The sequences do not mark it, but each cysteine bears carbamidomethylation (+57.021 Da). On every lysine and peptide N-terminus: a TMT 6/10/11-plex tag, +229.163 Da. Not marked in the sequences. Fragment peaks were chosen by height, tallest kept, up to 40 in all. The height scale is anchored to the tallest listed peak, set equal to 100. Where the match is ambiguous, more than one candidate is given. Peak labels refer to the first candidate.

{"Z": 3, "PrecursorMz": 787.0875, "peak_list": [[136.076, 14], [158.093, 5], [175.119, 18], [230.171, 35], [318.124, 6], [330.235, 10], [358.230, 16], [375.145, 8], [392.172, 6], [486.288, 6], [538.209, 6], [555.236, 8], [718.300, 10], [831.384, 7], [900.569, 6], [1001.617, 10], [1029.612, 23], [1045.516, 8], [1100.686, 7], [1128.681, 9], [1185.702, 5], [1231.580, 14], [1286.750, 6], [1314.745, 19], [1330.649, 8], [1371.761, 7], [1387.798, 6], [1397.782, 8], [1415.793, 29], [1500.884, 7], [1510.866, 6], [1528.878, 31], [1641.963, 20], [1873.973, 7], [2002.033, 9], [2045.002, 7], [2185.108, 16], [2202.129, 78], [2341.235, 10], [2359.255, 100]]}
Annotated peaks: 175.12 = y1 | 392.17 = y3 | 555.24 = y4 | 718.30 = y5 | 831.38 = y6 | 1045.52 = y8 | 1231.58 = y10 | 1330.65 = y11 | 1873.97 = y14 | 2002.03 = y15 | 358.23 = b1 | 486.29 = b2 | 900.57 = b4 | 1029.61 = b5 | 1128.68 = b6 | 1185.70 = b7 | 1314.75 = b8 | 1415.79 = b9 | 1528.88 = b10 | 1641.96 = b11 | 158.09 = y1-NH3 | 318.12 = y2-NH3 | 375.15 = y3-NH3 | 538.21 = y4-NH3 | 1397.78 = b9-H2O | 1510.87 = b10-H2O | 330.24 = a1 | 1001.62 = a5 | 1100.69 = a6 | 1286.75 = a8 | 1387.80 = a9 | 1500.88 = a10 | 2359.26 = parent | 136.08 = immonium Y | 230.17 = cleaved tag
Putative IDs:
* QQGKEVGETLLYYGCR	confident
Modified residues: only the fixed ones
Molecular formula: C98[13C]8H169N25[15N]2O31S
Share of listed intensity explained: 81%
Backbone bonds with an ion: 13 of 15
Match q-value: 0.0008
Protein match: NADPH--cytochrome P450 reductase (POR, P16435)
Residues: 552-567
Precursor neutral mass: 2358.241 Da

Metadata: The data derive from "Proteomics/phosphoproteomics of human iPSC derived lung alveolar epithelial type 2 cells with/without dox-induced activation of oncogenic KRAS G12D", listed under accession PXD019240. The analysed material came from Homo sapiens. Sample conditions: strain: iPSC line with NKX2-1 GFP and SFTPC tdTomato reporters; material: iPSC-derived alveolar epithelial type 2 cells; genotype: doxycycline-inducible KRAS G12D in AAVS1; extract: whole proteome; tmt mix: doxycycline vs vehicle. Protease used: trypsin. Acquisition instrument: Q Exactive HF-X. Charge deconvolution was applied to those fragments whose charge was readable.